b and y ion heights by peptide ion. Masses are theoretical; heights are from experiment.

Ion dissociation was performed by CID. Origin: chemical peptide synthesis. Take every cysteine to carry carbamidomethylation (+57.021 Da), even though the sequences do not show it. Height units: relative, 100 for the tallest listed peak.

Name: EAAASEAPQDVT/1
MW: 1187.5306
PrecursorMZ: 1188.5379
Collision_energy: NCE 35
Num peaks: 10
559.272 69 y5
630.273 28 b7
727.326 8 b8
759.352 2 y7
846.384 7 y8
855.384 4 b9
917.421 5 y9
970.411 14 b10
988.458 4 y10
1069.480 100 b11

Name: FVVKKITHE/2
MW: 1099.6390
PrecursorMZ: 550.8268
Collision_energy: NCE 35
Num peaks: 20
247.144 25 b2
285.119 13 y2
301.705 1 b5^2
314.177 2 y5^2
346.213 9 b3
358.247 1 b6^2
378.224 4 y6^2
386.167 13 y3
408.771 3 b7^2
427.758 74 y7^2
474.307 4 b4
477.300 100 b8^2
499.251 18 y4
602.402 7 b5
627.346 37 y5
715.487 11 b6
755.441 36 y6
816.534 13 b7
854.509 52 y7
953.578 4 y8

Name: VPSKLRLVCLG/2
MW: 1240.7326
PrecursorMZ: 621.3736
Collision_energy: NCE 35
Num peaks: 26
197.128 2 b2
263.173 1 b5^2
284.160 3 b3
341.224 2 b6^2
349.154 15 y3
397.766 4 b7^2
412.255 3 b4
415.749 2 y7^2
447.300 5 b8^2
448.222 2 y4
479.797 7 y8^2
523.313 12 y9^2
525.340 10 b5
527.315 25 b9^2
561.307 5 y5
571.839 98 y10^2
583.858 100 b10^2
681.441 4 b6
717.408 9 y6
794.525 9 b7
830.492 18 y7
893.593 34 b8
958.587 5 y8
1045.619 14 y9
1053.624 3 b9
1142.671 2 y10

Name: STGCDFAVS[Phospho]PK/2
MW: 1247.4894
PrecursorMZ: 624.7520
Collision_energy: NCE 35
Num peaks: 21
189.087 9 b2
244.166 14 y2
246.108 2 b3
364.673 7 y6^2
406.139 10 b4
411.164 92 y3
422.186 4 y7^2
502.201 9 y8^2
510.232 20 y4
521.166 22 b5
530.712 100 y9^2
581.269 47 y5
668.234 32 b6
728.338 23 y6
739.272 5 b7
838.340 30 b8
843.365 40 y7
1003.395 10 y8
1005.338 3 b9
1060.417 55 y9
1102.391 4 b10

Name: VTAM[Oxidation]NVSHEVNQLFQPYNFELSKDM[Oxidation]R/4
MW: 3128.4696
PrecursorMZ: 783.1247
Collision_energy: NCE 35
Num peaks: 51
322.154 3 y2
437.181 1 y3
493.224 3 b9^2
515.245 1 y12^3
521.255 2 y8^2
533.239 1 b5
542.758 6 b10^2
564.268 4 y13^3
578.277 1 y9^2
599.780 5 b11^2
601.963 2 y14^3
632.307 3 b6
644.649 3 y15^3
652.308 2 y5
659.808 1 y10^2
663.809 35 b12^2
682.663 6 y16^3
708.335 57 y11^2
715.686 5 y17^3
719.339 4 b7
720.351 17 b13^2
758.700 6 y18^3
765.392 33 y6
772.364 26 y12^2
793.885 5 b14^2
804.386 2 y19^3
833.397 8 y20^3
845.898 100 y13^2
856.398 2 b8
857.914 13 b15^2
866.420 3 y21^3
894.435 2 y7
898.439 1 b23^3
902.440 23 y14^2
904.434 5 y22^3
906.441 1 b16^2
936.781 5 b24^3
953.446 8 y23^3
966.470 9 y15^2
977.125 15 y24^3
985.441 4 b9
987.973 4 b17^2
1010.808 7 y25^3
1023.491 16 y16^2
1041.503 2 y8
1044.994 2 b18^2
1073.025 1 y17^2
1084.509 7 b10
1198.552 3 b11
1326.611 2 b12
1439.695 1 b13

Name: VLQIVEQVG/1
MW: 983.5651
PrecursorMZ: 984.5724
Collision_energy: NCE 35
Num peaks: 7
454.302 1 b4
553.371 6 b5
682.413 7 b6
772.420 1 y7
810.472 19 b7
885.504 2 y8
909.540 100 b8

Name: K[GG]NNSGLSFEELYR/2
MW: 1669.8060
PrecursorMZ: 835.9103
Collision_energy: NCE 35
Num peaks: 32
338.182 21 y2
357.188 15 b2
428.714 10 y6^2
451.266 26 y3
471.231 8 b3
472.230 1 y7^2
481.738 6 b8^2
528.772 1 y8^2
557.282 14 y9^2
558.263 14 b4
580.309 36 y4
600.798 2 y10^2
610.781 1 b10^2
615.284 5 b5
657.820 2 y11^2
709.352 40 y5
714.841 2 y12^2
728.369 31 b6
748.854 3 b12^2
815.401 11 b7
856.420 37 y6
943.452 100 y7
962.469 13 b8
1056.536 21 y8
1091.512 13 b9
1113.557 64 y9
1200.589 45 y10
1220.554 10 b10
1314.632 47 y11
1333.638 13 b11
1428.675 7 y12
1496.702 14 b12

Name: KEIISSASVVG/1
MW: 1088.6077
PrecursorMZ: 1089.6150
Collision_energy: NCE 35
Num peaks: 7
484.313 3 b4
571.345 2 b5
658.377 3 b6
729.414 12 b7
816.446 11 b8
915.515 84 b9
1014.583 100 b10

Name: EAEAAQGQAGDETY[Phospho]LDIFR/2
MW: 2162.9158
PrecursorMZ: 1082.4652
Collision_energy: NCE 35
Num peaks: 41
322.187 15 y2
330.130 2 b3
401.167 3 b4
435.271 16 y3
472.204 12 b5
550.298 32 y4
600.262 18 b6
626.268 5 y9^2
654.779 4 y10^2
657.284 12 b7
663.382 41 y5
690.298 6 y11^2
754.327 13 y12^2
782.838 16 y13^2
785.342 23 b8
846.867 25 y14^2
856.380 32 b9
882.385 58 y15^2
906.412 32 y6
913.401 17 b10
917.904 59 y16^2
982.425 25 y17^2
1007.460 43 y7
1017.944 15 y18^2
1028.428 33 b11
1136.502 16 y8
1157.471 16 b12
1251.529 23 y9
1258.518 18 b13
1308.551 100 y10
1379.588 88 y11
1501.548 18 b14
1507.646 4 y12
1564.668 90 y13
1614.632 10 b15
1692.727 9 y14
1729.659 15 b16
1763.764 7 y15
1834.801 4 y16
1842.743 10 b17
1989.811 8 b18

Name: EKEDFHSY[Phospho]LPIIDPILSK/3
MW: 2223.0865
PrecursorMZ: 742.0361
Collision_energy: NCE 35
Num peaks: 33
234.145 2 y2
258.145 1 b2
347.229 2 y3
393.242 2 y7^2
437.190 1 b7^2
498.310 100 y9^2
502.214 3 b4
554.852 10 y10^2
557.366 37 y5
558.705 14 b8^2
615.247 38 b9^2
649.283 4 b5
663.774 18 b10^2
672.393 25 y6
676.367 3 y11^2
719.883 42 y12^2
776.858 13 b12^2
785.477 62 y7
786.342 14 b6
788.413 2 y13^2
834.371 15 b13^2
861.947 11 y14^2
873.374 1 b7
882.898 2 b14^2
898.561 15 y8
919.460 4 y15^2
939.440 3 b15^2
983.982 4 y16^2
995.614 81 y9
1039.498 3 b17^2
1108.698 4 y10
1116.403 3 b8
1229.487 22 b9